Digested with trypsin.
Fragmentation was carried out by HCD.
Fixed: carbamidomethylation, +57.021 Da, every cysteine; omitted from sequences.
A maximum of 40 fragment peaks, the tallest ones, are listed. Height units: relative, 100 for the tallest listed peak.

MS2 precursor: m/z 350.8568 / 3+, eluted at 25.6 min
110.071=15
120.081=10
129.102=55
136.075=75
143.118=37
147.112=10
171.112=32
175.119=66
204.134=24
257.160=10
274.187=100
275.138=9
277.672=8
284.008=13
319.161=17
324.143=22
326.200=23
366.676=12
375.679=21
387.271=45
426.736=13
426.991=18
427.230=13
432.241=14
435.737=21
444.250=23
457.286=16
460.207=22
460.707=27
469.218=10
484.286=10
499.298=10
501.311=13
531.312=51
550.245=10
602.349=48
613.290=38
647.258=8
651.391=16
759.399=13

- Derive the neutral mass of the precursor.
  1049.549 Da, which is the difference m/z − 1.00728 multiplied by 3.

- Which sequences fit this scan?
  1. YKEENLVR (confident, 99%)

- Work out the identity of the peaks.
  175.119: y1; 274.187: y2; 387.271: y3; 501.311: y4; 759.399: y6; 444.250: y7²⁺; 550.245: b4; 257.160: y2-NH3; 484.286: y4-NH3; 435.737: y7-NH3²⁺; 275.138: b2-NH3; 136.075: imm. Y

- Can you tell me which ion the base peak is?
  m/z 274.187, ion y2, the last 2 residues (VR), charge 1+.

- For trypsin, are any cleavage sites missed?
  The peptide has 1, after K2.